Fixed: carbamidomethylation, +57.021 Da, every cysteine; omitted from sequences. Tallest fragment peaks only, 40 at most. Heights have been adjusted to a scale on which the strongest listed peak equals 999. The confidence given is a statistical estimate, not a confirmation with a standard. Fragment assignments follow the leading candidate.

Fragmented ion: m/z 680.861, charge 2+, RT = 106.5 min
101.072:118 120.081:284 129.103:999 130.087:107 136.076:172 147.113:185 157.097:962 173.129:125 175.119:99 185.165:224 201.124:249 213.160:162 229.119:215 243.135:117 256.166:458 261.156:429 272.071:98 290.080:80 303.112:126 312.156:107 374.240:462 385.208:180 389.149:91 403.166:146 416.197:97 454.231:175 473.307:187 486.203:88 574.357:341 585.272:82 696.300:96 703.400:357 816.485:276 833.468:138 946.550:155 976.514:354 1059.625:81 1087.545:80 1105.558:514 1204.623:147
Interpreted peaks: 147.113 is y1 +K; 261.156 is y2 +N; 374.240 is y3 +L; 473.307 is y4 +V; 574.357 is y5 +T; 703.400 is y6 +E; 816.485 is y7 +L; 976.514 is y8 +C; 1105.558 is y9 +E; 1204.623 is y10 +V; 157.097 is b1 +(+43.01)-L; 256.166 is b2 +V; 385.208 is b3 +E; 130.087 is y1-NH3; 1087.545 is y9-H2O; 129.103 is a1; 173.129 is internal-TV-CO; 185.165 is internal-VL-CO; 201.124 is internal-TV; 213.160 is internal-VL; 229.119 is internal-VE; 243.135 is internal-LE; 272.071 is internal-EC-H2O; 290.080 is internal-EC; 389.149 is internal-VEC; 403.166 is internal-ECL
Likeliest peptide: (+43.01)-LVECLETVLNK (99%)
Modified residues: carbamylation on the N-terminus; Formula: C58H101N15O20S; Backbone bonds with an ion: 10 of 10; Protein: AP-2 complex subunit alpha-1 (AP2A1, O95782); Location: 280-290; Protein's organism: Homo sapiens; Measured neutral mass: 1359.707 Da; Order not shown by the fragments: none

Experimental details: Source species: Homo sapiens. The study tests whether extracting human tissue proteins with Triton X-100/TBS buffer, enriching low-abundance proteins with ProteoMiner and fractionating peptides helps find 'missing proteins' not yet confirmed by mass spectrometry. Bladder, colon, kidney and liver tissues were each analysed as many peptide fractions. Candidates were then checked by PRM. Digestion was done with trypsin. The experiment used HCD for fragmentation.